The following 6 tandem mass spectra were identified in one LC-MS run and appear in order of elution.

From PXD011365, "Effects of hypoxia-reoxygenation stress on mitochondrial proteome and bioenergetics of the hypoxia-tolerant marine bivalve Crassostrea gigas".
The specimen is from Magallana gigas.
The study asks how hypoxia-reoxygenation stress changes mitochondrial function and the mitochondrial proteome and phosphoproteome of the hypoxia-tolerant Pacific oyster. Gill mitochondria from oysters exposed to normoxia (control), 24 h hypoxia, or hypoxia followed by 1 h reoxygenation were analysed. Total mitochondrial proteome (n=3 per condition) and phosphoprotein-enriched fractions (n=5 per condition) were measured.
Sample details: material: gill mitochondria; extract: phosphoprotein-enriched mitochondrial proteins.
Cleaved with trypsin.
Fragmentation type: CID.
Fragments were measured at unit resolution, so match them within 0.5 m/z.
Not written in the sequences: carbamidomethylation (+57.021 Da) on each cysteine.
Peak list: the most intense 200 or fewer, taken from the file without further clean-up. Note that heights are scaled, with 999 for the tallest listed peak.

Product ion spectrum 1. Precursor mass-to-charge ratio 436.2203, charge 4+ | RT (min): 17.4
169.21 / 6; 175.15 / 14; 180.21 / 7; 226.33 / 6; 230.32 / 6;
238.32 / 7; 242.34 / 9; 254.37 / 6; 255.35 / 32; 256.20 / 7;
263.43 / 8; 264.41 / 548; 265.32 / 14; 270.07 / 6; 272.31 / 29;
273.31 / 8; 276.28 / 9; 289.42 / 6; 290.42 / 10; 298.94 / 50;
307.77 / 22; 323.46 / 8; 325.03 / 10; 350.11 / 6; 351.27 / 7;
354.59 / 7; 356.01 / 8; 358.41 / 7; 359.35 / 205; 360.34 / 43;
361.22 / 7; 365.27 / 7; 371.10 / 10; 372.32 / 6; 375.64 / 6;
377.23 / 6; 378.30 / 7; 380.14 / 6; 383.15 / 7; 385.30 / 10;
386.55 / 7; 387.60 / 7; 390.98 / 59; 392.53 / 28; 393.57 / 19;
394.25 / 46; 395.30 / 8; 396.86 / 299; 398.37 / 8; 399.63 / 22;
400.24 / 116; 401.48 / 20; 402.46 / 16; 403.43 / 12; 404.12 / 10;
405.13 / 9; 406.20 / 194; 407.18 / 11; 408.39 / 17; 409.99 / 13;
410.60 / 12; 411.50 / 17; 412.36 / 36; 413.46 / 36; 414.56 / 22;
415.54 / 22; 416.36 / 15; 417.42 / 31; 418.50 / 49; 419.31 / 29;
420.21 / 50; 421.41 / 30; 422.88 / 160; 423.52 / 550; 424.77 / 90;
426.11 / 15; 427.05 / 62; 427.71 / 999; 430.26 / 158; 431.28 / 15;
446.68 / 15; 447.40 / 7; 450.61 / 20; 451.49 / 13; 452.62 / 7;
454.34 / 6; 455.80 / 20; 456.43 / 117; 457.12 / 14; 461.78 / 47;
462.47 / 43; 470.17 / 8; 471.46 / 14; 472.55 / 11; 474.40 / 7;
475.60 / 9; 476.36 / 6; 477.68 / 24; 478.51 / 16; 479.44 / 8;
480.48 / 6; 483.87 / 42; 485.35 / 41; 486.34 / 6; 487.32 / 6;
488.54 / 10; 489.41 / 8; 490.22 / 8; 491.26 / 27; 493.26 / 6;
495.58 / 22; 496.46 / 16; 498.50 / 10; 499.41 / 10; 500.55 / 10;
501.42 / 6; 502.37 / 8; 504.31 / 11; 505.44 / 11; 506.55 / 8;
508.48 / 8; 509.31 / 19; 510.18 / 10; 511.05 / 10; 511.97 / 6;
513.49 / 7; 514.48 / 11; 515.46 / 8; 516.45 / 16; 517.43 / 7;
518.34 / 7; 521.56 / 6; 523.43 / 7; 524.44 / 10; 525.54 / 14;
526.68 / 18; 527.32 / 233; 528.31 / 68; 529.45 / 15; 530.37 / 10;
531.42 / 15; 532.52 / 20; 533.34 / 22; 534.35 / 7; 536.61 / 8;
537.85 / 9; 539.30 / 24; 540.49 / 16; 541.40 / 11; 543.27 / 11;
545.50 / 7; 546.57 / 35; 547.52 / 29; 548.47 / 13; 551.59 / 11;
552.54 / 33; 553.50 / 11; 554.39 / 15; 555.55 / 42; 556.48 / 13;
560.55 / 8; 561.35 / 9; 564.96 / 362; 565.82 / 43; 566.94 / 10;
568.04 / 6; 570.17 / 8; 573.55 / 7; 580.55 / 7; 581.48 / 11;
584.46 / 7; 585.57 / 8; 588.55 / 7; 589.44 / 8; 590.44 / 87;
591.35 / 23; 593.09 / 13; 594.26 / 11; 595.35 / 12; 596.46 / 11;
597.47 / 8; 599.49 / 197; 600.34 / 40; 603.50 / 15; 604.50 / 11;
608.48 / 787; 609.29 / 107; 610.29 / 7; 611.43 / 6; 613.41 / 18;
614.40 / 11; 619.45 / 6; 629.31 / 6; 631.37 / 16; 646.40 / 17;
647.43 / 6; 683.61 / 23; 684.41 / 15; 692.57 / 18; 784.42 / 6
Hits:
#1 FKEIQHSGSNSPASPR, probability 99%
Modified residues: none | Formula: C74H116N24O25 | Calculated mass: 1740.8543 Da | Source protein: LIM domain and actin-binding protein 1 (CGI_10012729, K1QT91) | Protein positions: 983-998 | Precursor neutral mass: 1740.852 Da
Identified fragments:
272.31 → y(2)+
359.35 → y(3)+
430.26 → y(4)+
527.32 → y(5)+
264.41 → y(5)++
564.96 → b(10)++
608.48 → b(11)++
406.20 → b(11)+++
427.71 → y(9)-H2O++
599.49 → b(11)-H2O++
360.34 → y(3)+ isotope
431.28 → y(4)+ isotope
528.31 → y(5)+ isotope

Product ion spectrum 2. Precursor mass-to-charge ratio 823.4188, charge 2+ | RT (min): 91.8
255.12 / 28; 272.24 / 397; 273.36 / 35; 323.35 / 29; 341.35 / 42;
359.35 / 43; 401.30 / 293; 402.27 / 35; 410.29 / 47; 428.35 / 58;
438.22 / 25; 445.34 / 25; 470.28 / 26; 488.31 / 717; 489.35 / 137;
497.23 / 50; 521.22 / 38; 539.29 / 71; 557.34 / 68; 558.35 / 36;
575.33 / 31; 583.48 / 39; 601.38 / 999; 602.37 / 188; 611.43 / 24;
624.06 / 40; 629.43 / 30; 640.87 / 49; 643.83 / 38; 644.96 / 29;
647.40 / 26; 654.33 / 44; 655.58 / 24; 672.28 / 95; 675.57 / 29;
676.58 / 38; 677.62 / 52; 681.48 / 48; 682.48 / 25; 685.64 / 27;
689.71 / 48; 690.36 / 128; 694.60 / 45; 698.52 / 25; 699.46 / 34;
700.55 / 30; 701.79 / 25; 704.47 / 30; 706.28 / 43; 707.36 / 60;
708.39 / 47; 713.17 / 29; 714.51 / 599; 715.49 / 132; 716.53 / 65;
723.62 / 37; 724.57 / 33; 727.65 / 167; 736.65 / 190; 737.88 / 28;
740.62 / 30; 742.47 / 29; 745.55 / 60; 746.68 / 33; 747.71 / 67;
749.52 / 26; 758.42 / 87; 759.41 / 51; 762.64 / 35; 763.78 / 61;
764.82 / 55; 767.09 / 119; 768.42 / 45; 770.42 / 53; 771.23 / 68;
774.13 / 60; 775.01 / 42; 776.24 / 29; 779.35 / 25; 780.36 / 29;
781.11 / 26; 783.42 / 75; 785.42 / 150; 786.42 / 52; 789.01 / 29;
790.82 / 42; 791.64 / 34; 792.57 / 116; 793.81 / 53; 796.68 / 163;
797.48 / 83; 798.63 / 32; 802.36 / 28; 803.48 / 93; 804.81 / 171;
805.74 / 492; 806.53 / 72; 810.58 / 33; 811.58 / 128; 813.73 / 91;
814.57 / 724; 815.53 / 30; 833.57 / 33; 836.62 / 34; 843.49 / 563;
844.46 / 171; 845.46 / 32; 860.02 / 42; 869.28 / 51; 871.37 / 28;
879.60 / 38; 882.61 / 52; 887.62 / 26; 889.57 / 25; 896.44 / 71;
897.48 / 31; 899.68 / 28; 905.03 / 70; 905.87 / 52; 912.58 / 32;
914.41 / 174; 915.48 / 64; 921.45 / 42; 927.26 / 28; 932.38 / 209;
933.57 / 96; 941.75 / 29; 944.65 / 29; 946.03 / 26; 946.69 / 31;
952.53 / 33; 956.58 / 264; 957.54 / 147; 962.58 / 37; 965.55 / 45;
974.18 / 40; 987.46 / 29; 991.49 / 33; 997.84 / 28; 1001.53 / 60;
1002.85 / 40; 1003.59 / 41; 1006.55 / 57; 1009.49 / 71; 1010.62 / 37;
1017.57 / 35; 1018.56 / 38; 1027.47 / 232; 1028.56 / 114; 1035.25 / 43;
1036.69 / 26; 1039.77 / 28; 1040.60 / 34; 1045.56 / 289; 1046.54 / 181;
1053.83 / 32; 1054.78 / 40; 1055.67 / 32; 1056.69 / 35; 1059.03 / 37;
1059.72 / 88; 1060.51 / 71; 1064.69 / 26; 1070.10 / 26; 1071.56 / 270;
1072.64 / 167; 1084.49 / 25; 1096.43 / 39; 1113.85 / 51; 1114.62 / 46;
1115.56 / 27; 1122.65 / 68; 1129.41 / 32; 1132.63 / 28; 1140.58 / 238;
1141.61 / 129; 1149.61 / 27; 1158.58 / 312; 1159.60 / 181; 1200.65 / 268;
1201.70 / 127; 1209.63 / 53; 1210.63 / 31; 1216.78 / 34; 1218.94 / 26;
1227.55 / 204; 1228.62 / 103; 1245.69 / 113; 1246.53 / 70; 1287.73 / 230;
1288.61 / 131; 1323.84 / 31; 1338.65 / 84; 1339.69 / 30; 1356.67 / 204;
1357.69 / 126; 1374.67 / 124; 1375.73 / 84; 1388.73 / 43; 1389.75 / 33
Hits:
#1 VGTTSEDLEILSEPR, probability 99%
Modified residues: none | Formula: C69H116N18O28 | Calculated mass: 1644.8206 Da | Source protein: Amine oxidase domain-containing protein (A0A8W8NMS1) | Protein positions: 432-446 | Precursor neutral mass: 1644.823 Da
Identified fragments:
272.24 → y(2)+
401.30 → y(3)+
488.31 → y(4)+
601.38 → y(5)+
714.51 → y(6)+
843.49 → y(7)+
956.58 → y(8)+
1071.56 → y(9)+
1200.65 → y(10)+
1287.73 → y(11)+
1388.73 → y(12)+
575.33 → b(6)+
690.36 → b(7)+
803.48 → b(8)+
932.38 → b(9)+
1045.56 → b(10)+
1158.58 → b(11)+
1245.69 → b(12)+
1374.67 → b(13)+
428.35 → b(5)-H2O+
557.34 → b(6)-H2O+
672.28 → b(7)-H2O+
785.42 → b(8)-H2O+
914.41 → b(9)-H2O+
1027.47 → b(10)-H2O+
1140.58 → b(11)-H2O+
1227.55 → b(12)-H2O+
1356.67 → b(13)-H2O+
814.57 → precursor-H2O++
402.27 → y(3)+ isotope
489.35 → y(4)+ isotope
602.37 → y(5)+ isotope
715.49 → y(6)+ isotope
786.42 → b(8)-H2O+ isotope
844.46 → y(7)+ isotope
915.48 → b(9)-H2O+ isotope
933.57 → b(9)+ isotope
957.54 → y(8)+ isotope
1028.56 → b(10)-H2O+ isotope
1046.54 → b(10)+ isotope
1072.64 → y(9)+ isotope
1141.61 → b(11)-H2O+ isotope
1159.60 → b(11)+ isotope
1201.70 → y(10)+ isotope
1228.62 → b(12)-H2O+ isotope
1246.53 → b(12)+ isotope
1288.61 → y(11)+ isotope
1357.69 → b(13)-H2O+ isotope
1375.73 → b(13)+ isotope
1389.75 → y(12)+ isotope

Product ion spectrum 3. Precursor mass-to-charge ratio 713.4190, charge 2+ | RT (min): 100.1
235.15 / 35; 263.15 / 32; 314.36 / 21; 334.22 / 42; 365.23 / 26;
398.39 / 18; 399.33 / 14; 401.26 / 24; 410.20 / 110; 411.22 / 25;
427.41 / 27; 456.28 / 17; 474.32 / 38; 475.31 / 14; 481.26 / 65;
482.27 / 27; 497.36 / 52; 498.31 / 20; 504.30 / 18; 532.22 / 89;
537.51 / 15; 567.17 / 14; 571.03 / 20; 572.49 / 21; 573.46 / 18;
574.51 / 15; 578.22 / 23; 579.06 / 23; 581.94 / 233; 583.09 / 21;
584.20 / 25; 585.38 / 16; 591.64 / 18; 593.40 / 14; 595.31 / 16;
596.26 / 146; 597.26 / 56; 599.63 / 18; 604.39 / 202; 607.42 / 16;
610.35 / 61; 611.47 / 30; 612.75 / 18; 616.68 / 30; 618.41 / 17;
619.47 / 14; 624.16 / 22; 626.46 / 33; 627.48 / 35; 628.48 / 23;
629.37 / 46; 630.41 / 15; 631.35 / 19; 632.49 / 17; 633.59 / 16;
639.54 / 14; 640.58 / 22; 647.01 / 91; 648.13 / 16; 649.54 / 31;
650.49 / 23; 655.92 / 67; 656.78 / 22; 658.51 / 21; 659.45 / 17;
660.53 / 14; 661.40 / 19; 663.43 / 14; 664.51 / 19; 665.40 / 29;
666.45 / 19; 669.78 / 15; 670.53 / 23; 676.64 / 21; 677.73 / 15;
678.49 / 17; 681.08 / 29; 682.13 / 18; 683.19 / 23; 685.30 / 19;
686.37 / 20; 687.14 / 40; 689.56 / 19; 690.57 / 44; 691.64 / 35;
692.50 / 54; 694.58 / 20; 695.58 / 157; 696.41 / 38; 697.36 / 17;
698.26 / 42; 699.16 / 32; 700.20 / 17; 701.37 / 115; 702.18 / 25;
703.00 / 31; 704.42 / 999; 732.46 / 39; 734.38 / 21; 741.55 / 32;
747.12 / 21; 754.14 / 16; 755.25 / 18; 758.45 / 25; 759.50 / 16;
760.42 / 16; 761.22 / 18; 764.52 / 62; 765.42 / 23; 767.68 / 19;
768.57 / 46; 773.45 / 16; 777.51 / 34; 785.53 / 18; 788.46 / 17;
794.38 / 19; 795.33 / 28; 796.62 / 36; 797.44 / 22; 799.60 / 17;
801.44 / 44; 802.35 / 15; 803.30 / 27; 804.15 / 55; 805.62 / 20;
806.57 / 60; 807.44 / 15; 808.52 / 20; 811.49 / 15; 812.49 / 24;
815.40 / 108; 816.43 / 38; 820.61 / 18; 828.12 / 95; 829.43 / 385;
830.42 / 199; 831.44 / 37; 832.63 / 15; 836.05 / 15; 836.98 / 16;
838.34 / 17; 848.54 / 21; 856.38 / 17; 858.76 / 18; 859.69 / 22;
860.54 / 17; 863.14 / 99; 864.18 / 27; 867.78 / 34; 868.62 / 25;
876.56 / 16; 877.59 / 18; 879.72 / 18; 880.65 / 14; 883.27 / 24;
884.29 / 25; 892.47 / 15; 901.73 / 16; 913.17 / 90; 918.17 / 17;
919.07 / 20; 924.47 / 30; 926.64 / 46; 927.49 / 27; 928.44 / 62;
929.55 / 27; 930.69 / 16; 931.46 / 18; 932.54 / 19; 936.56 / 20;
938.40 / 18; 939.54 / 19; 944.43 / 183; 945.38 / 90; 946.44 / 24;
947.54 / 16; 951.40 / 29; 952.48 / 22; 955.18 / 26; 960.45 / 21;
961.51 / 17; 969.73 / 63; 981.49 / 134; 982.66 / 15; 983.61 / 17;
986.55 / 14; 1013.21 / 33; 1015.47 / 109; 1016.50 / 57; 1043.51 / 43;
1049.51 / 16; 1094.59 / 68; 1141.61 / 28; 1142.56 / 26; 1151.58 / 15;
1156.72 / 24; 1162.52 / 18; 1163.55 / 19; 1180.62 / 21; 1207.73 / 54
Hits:
#1 LRIVDKLFHER, probability 95%
Modified residues: none | Formula: C65H108N20O16 | Calculated mass: 1424.8252 Da | Source protein: Uncharacterized protein (CGI_10011657, K1Q7X0) | Protein positions: 242-252 | Precursor neutral mass: 1424.823 Da
Identified fragments:
701.37 → y(5)+
829.43 → y(6)+
944.43 → y(7)+
1043.51 → y(8)+
365.23 → b(3)-H2O+
704.42 → precursor-H2O++
702.18 → y(5)+ isotope
830.42 → y(6)+ isotope
945.38 → y(7)+ isotope

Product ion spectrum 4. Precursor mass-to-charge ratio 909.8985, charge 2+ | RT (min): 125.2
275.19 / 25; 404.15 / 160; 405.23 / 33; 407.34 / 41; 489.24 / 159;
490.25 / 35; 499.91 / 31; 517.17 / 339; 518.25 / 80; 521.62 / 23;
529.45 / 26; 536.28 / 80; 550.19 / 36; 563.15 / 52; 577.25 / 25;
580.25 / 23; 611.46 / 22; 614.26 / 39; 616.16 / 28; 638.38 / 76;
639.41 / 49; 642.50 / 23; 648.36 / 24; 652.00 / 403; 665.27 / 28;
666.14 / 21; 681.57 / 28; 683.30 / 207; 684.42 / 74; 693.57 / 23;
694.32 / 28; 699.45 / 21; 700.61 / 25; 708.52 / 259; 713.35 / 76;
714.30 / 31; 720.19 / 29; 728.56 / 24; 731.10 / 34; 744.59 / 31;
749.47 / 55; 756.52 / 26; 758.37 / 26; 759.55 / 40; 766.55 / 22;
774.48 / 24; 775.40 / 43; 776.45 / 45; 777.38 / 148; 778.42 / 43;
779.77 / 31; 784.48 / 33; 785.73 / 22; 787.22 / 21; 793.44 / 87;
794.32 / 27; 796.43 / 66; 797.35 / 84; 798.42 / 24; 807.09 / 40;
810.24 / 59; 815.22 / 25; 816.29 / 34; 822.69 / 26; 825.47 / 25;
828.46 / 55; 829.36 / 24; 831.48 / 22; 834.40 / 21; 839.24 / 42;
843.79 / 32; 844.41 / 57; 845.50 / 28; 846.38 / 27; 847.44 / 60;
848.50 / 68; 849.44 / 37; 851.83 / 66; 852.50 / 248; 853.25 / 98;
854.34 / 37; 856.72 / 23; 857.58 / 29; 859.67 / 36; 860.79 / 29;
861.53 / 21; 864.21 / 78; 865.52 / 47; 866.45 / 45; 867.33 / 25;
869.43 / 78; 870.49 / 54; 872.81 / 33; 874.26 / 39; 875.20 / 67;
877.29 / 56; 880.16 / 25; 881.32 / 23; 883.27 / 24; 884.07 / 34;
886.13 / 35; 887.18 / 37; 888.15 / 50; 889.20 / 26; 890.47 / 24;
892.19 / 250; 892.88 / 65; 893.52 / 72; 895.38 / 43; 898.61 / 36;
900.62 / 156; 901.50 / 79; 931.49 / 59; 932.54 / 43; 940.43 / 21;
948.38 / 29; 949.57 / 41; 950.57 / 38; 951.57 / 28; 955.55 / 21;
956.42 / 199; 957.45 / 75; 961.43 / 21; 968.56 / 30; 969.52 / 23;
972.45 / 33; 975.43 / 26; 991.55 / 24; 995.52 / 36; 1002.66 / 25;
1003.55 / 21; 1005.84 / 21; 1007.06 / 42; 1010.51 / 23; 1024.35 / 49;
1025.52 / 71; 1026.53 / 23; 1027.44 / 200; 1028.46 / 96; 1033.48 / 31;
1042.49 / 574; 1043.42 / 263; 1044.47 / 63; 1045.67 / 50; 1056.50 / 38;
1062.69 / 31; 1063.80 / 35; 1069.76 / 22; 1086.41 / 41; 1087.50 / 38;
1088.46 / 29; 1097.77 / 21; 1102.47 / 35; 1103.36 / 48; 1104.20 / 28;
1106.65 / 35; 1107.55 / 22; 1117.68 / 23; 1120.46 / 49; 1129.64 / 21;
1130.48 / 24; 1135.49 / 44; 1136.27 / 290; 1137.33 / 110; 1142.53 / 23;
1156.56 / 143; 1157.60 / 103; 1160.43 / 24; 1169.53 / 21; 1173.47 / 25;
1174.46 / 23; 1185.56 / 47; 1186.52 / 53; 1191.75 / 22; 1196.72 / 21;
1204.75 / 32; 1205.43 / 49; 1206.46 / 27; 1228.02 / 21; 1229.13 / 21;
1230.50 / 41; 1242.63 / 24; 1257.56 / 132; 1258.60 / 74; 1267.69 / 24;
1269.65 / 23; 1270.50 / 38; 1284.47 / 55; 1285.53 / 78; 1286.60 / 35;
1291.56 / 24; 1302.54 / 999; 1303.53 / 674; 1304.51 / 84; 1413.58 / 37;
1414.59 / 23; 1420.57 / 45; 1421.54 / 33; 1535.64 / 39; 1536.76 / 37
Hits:
#1 [-17.0265]-QYEIPYPTMYSSDNK, probability 99%
Modified residues: cyclisation to pyroglutamate on the N-terminus | Formula: C82H115N17O28S | Calculated mass: 1817.7818 Da | Source protein: Glutathione S-transferase 3, mitochondrial (A0A8W8KKF6) | Protein positions: 42-56 | Precursor neutral mass: 1817.782 Da
Identified fragments:
550.19 → y(5)+
713.35 → y(6)+
844.41 → y(7)+
1042.49 → y(9)+
1302.54 → y(11)+
652.00 → y(11)++
708.52 → y(12)++
275.19 → b(2)+
404.15 → b(3)+
517.17 → b(4)+
614.26 → b(5)+
777.38 → b(6)+
975.43 → b(8)+
1269.65 → b(10)+
489.24 → a(4)+
405.23 → b(3)+ isotope
518.25 → b(4)+ isotope
714.30 → y(6)+ isotope
778.42 → b(6)+ isotope
845.50 → y(7)+ isotope
1043.42 → y(9)+ isotope
1303.53 → y(11)+ isotope

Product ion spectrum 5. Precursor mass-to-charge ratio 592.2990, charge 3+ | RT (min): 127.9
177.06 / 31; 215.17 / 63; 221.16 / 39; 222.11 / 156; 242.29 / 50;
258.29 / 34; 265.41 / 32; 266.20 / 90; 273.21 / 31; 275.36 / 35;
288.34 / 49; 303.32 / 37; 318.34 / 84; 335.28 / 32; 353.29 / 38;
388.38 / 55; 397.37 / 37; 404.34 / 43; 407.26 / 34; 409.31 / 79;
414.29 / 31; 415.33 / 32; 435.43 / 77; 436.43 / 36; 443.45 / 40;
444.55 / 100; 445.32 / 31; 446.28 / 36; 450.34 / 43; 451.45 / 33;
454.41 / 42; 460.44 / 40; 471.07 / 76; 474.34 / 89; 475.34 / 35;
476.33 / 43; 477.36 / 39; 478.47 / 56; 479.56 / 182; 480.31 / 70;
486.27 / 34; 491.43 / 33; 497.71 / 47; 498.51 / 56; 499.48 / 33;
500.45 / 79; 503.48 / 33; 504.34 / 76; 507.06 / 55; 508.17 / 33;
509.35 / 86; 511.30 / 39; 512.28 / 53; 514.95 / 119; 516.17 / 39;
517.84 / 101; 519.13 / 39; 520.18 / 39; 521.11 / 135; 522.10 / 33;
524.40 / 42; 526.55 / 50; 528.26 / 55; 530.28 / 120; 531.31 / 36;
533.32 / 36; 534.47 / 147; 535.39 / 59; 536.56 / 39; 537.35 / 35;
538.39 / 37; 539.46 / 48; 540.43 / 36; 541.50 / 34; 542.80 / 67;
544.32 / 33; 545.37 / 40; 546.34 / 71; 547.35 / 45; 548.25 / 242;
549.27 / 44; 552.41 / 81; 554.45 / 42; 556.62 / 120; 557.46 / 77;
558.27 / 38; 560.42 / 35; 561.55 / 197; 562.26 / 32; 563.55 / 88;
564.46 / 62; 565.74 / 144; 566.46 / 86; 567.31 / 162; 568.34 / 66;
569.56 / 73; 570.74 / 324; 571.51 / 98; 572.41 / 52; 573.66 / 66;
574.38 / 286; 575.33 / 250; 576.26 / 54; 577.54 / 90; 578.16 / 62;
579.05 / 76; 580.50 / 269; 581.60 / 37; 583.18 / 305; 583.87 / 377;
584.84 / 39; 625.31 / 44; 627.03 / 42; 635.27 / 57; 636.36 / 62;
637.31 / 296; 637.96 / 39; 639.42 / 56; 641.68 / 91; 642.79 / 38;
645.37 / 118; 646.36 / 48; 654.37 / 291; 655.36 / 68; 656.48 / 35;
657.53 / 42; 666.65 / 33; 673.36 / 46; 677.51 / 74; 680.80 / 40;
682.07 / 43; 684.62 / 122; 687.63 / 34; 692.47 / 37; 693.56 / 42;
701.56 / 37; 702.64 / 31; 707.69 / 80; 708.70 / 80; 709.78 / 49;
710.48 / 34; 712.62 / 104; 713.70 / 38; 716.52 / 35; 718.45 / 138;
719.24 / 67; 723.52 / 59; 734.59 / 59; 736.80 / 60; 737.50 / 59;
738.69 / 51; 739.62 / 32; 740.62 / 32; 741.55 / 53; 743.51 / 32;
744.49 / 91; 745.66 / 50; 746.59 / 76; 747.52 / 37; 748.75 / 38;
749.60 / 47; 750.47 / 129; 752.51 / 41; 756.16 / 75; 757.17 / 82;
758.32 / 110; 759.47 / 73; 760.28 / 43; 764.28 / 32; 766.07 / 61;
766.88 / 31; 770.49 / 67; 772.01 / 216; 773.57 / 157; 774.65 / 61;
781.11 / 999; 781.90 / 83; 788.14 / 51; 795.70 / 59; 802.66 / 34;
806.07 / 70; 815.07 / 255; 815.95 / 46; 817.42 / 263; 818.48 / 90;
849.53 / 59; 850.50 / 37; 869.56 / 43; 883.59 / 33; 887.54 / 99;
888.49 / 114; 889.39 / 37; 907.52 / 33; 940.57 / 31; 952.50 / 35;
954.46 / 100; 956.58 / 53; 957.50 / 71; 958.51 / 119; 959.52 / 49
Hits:
#1 LTPDAFIEAYSYTGVK, probability 99%
Modified residues: none | Formula: C83H123N17O26 | Calculated mass: 1773.8825 Da | Precursor neutral mass: 1773.875 Da
Identified fragments:
567.31 → y(5)+
654.37 → y(6)+
817.42 → y(7)+
888.49 → y(8)+
509.35 → y(9)++
565.74 → y(10)++
781.11 → y(14)++
215.17 → b(2)+
645.37 → b(6)+
758.32 → b(7)+
887.54 → b(8)+
958.51 → b(9)+
561.55 → b(10)++
815.07 → b(15)++
637.31 → y(6)-NH3+
552.41 → b(10)-H2O++
444.55 → b(8)++ or y(8)++
568.34 → y(5)+ isotope
646.36 → b(6)+ isotope
655.36 → y(6)+ isotope
818.48 → y(7)+ isotope
889.39 → y(8)+ isotope
959.52 → b(9)+ isotope

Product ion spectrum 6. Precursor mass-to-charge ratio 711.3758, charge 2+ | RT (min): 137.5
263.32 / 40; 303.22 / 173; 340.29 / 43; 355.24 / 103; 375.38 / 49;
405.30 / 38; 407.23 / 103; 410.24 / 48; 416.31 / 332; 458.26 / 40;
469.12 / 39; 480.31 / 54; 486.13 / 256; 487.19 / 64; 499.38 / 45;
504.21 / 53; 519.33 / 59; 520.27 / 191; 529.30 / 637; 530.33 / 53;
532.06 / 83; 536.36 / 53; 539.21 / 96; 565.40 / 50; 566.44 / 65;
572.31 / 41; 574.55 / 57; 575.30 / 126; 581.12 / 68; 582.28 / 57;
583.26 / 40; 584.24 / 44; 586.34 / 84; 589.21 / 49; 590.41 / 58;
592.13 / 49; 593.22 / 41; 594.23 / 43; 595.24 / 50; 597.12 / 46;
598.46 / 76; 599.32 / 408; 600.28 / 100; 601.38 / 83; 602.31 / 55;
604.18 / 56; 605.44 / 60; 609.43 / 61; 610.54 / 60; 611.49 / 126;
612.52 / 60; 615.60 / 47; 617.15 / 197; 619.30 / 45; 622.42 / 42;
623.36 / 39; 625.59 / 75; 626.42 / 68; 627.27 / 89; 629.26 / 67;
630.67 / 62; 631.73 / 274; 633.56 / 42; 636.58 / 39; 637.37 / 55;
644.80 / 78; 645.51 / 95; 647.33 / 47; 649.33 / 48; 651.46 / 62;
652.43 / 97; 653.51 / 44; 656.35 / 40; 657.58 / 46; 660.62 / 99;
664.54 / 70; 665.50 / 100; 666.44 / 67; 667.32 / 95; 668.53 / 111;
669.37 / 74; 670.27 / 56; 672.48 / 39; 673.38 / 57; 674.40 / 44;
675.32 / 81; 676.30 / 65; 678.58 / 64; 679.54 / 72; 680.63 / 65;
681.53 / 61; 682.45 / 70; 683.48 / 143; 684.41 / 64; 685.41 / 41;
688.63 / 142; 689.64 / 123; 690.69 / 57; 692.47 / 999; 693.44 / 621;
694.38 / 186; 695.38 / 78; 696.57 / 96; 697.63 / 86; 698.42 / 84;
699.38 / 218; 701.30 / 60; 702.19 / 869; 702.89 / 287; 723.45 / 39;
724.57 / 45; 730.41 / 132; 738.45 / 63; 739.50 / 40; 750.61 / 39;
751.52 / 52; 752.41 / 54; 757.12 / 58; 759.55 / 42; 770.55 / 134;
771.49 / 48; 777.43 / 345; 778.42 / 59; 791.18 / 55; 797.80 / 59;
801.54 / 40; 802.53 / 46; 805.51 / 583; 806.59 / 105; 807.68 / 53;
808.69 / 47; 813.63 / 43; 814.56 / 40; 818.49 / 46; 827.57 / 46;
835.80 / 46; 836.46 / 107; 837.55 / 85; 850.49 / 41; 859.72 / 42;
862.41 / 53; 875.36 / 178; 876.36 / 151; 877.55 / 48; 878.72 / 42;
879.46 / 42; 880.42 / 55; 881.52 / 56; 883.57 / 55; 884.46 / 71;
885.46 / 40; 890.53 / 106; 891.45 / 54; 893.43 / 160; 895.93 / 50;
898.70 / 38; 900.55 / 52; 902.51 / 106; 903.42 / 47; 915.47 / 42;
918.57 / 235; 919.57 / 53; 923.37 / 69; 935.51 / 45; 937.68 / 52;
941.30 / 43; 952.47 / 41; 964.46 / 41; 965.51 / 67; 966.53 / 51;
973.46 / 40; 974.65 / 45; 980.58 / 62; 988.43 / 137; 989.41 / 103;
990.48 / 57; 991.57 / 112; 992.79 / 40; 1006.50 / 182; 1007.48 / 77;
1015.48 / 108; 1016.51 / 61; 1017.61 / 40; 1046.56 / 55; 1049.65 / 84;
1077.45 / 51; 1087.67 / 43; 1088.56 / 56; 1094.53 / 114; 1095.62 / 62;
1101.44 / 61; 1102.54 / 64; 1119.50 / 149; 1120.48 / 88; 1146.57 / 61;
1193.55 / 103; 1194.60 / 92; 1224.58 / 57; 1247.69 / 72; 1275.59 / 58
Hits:
#1 ENEMLLYILQR, probability 99%
Modified residues: none | Formula: C63H104N16O19S | Calculated mass: 1420.7384 Da | Precursor neutral mass: 1420.737 Da
Identified fragments:
303.22 → y(2)+
416.31 → y(3)+
529.30 → y(4)+
692.47 → y(5)+
805.51 → y(6)+
918.57 → y(7)+
1049.65 → y(8)+
504.21 → b(4)+
617.15 → b(5)+
730.41 → b(6)+
893.43 → b(7)+
1006.50 → b(8)+
1119.50 → b(9)+
1247.69 → b(10)+
486.13 → b(4)-H2O+
599.32 → b(5)-H2O+
875.36 → b(7)-H2O+
988.43 → b(8)-H2O+
1102.54 → b(9)-NH3+
702.19 → precursor-H2O++
530.33 → y(4)+ isotope
806.59 → y(6)+ isotope
919.57 → y(7)+ isotope
989.41 → b(8)-H2O+ isotope
1007.48 → b(8)+ isotope
1120.48 → b(9)+ isotope